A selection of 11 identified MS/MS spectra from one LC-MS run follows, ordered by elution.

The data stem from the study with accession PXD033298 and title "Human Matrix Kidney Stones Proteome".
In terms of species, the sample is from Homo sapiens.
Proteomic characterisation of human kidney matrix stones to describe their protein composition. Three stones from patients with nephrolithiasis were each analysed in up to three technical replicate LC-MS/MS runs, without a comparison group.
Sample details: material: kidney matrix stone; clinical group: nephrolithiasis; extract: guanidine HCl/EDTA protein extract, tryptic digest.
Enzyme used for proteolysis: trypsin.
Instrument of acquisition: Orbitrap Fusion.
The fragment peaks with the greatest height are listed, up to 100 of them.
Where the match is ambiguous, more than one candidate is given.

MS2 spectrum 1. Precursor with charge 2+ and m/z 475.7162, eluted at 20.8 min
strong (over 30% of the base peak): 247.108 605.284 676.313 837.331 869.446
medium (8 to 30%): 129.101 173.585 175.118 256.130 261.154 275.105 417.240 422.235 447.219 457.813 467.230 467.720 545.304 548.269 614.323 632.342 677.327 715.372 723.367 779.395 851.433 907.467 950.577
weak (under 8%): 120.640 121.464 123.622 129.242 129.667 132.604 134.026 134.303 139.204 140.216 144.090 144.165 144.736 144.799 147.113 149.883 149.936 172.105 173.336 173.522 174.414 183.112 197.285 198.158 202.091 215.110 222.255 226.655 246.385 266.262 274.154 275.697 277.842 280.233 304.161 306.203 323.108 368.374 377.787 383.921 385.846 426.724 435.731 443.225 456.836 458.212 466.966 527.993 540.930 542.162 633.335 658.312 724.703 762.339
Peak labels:
  147.113 y1
  261.154 y2
  447.219 y4
  548.269 y5
  605.284 y6
  676.313 y7
  837.331 y8
  275.105 b2
  129.101 y1-H2O
  215.110 y4-H2O^2
  658.312 y7-H2O
  247.108 a2
Rank 1: LC[+58.0055]AGTGENK
Reliability: 0.90
Taxon: Homo sapiens

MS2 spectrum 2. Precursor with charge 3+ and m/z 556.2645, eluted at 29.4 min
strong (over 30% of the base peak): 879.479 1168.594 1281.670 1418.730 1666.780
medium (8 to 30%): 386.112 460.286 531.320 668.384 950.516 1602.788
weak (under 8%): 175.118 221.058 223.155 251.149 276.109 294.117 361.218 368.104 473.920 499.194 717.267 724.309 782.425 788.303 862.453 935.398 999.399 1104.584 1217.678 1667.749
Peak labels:
  175.118 y1
  361.218 y3
  460.286 y4
  531.320 y5
  668.384 y6
  782.425 y7
  879.479 y8
  950.516 y9
  1168.594 y11
  1281.670 y12
  1418.730 y13
  386.112 b3
  499.194 b4
  717.267 b6
  788.303 b7
  999.399 b9
  862.453 y8-NH3
  1104.584 y11-CH4SO
  1217.678 y12-CH4SO
  368.104 b3-H2O
  724.309 b7-CH4SO
  935.398 b9-CH4SO
  221.058 a2
  1666.780 parent
  223.155 internal HL-CO
  251.149 internal HL
Rank 1: SC[+58.0055]HLAM[+15.9949]APNHAVVSR
Reliability: 0.90
Taxon: Homo sapiens

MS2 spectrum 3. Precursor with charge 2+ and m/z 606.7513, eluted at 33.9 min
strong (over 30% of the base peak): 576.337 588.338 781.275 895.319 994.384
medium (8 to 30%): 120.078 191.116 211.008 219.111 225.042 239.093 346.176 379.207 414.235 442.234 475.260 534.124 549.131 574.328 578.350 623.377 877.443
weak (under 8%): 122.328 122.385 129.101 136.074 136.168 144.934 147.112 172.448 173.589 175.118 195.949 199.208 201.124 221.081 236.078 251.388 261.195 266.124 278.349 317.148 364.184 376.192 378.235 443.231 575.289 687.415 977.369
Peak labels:
  175.118 y1
  376.192 y3
  781.275 y6
  895.319 y7
  994.384 y8
  219.111 b2
  977.369 y8-NH3
  191.116 a2
  120.078 immonium F
Rank 1: AFVNC[+58.0055]DENSR
Reliability: 0.90
Taxon: Homo sapiens

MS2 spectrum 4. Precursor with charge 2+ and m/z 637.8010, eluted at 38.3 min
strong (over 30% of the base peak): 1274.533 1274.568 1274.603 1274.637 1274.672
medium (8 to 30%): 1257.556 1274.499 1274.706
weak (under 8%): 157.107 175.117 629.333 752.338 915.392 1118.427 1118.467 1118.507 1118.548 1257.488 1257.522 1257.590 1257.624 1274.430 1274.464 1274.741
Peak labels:
  175.117 y1
  1118.507 y9
  752.338 b6
  915.392 b7
  157.107 y1-H2O
  1274.603 parent
Rank 1: RYGTC[+58.0055]IYQGR
Reliability: 0.90

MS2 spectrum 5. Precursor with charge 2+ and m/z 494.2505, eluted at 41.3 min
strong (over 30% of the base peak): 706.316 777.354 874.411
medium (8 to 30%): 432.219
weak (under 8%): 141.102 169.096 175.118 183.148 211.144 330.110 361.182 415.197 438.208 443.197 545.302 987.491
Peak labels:
  175.118 y1
  361.182 y3
  432.219 y4
  545.302 y5
  706.316 y6
  777.354 y7
  874.411 y8
  211.144 b2
  443.197 b4
  415.197 y4-NH3
  183.148 a2
  987.491 parent
  141.102 internal PA-CO
  169.096 internal PA
  330.110 internal PAC[+58.0055]
Rank 1: IPAC[+58.0055]IAGER
Reliability: 0.90

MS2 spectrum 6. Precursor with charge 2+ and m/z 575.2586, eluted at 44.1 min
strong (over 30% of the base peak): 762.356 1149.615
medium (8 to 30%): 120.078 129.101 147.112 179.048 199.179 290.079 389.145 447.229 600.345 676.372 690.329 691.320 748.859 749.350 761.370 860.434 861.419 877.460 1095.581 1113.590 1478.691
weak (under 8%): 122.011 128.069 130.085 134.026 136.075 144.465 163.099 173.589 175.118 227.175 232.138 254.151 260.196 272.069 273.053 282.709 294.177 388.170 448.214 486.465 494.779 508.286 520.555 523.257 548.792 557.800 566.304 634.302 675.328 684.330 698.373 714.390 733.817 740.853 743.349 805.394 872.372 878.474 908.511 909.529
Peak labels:
  175.118 y1
  447.229 y4
  690.329 y6
  761.370 y7
  860.434 y8
  290.079 b2
  389.145 b3
  743.349 y7-H2O
  272.069 b2-H2O
  273.053 b2-NH3
  134.026 a1
Rank 1: C[+58.0055]QVAGWGSQR
Reliability: 0.90
Taxon: Homo sapiens

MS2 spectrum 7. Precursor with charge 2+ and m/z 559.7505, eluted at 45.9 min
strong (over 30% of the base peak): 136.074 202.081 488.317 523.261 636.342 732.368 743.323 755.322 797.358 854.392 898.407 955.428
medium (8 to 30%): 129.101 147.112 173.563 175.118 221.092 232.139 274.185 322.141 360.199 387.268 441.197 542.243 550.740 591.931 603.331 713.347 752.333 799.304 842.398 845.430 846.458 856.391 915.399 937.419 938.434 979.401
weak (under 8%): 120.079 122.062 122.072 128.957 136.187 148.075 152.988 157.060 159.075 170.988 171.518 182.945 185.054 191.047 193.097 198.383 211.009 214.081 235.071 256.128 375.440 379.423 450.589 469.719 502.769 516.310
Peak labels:
  175.118 y1
  232.139 y2
  360.199 y3
  523.261 y4
  636.342 y5
  797.358 y6
  898.407 y7
  955.428 y8
  221.092 b2
  322.141 b3
  441.197 y7-NH3^2
  937.419 y8-H2O
  193.097 a2
  550.740 parent-H2O^2
  159.075 internal GT
  136.074 immonium Y
Rank 1: YGTC[+58.0055]IYQGR
Reliability: 0.90

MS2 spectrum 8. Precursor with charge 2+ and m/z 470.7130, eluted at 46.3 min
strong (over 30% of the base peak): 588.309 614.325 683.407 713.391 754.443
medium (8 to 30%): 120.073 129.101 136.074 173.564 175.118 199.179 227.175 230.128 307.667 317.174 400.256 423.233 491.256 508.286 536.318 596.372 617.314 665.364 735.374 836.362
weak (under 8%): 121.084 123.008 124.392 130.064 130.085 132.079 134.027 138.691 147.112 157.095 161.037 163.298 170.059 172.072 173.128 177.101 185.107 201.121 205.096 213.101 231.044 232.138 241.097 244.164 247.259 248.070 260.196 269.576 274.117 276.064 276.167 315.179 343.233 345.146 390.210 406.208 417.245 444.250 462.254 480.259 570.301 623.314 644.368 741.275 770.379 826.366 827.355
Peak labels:
  175.118 y1
  276.167 y2
  423.233 y3
  536.318 y4
  665.364 y5
  826.366 y6
  276.064 b2
  406.208 y3-NH3
  248.070 a2
Rank 1: NC[+58.0055]ELFTR
Reliability: 0.90
Taxon: Homo sapiens

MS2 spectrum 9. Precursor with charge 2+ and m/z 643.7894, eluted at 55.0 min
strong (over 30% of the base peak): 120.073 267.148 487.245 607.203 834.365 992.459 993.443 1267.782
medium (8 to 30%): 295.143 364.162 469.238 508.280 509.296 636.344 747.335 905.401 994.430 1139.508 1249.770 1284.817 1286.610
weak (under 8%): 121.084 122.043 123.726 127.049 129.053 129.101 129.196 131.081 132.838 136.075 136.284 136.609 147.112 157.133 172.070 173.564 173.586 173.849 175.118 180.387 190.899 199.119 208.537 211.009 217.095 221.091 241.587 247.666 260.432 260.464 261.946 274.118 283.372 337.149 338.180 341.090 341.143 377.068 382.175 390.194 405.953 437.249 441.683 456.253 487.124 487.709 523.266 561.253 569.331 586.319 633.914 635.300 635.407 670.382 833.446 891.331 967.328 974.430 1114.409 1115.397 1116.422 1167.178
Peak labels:
  147.112 y1
  390.194 y4
  487.245 y5
  586.319 y6
  747.335 y7
  834.365 y8
  905.401 y9
  1139.508 y11
  295.143 b2
  382.175 b3
  129.101 y1-H2O
  469.238 y5-H2O
  974.430 y10-H2O
  487.709 y10-H2O^2
  561.253 y11-H2O^2
  364.162 b3-H2O
  267.148 a2
  341.143 internal PGAD
Rank 1: FFSASC[+58.0055]VPGADK
Reliability: 0.90
Taxon: Homo sapiens

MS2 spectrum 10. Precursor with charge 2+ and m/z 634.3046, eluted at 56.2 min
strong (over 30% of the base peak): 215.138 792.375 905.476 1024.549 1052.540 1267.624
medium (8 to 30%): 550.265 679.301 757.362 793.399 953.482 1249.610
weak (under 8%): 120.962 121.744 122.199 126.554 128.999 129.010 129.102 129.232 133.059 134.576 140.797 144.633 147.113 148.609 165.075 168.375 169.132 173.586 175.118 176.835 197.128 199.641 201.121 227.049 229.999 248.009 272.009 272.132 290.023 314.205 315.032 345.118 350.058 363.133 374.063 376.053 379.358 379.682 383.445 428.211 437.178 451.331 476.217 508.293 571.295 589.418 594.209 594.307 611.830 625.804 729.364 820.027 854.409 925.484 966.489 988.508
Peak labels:
  175.118 y1
  437.178 y3
  550.265 y4
  679.301 y5
  905.476 y7
  363.133 b3
  476.217 b4
  988.508 y8-CH4SO
  571.295 b5-H2O
Rank 1: NTM[+15.9949]ILEIC[+58.0055]TR
Reliability: 0.90
Taxon: Homo sapiens

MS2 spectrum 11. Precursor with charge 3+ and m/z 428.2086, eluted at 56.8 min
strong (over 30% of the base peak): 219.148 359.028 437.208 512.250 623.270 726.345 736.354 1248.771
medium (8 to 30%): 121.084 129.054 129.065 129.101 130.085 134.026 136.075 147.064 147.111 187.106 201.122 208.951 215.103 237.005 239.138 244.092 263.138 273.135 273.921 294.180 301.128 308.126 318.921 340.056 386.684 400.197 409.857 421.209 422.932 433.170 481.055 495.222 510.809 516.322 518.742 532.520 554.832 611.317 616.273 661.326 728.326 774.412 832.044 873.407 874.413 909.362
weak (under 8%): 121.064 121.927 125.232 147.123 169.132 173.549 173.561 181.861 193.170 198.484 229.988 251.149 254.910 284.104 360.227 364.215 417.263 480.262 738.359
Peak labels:
  147.111 y1
  308.126 y2
  421.209 y3
  623.270 y5
  736.354 y6
  873.407 y7
  437.208 y7^2
  518.742 y8^2
  129.101 y1-H2O
  130.085 y1-NH3
  219.148 a2
  400.197 internal VYH
  136.075 immonium Y
Rank 1: FVYHLSDLC[+58.0055]K
Reliability: 0.90
Taxon: Homo sapiens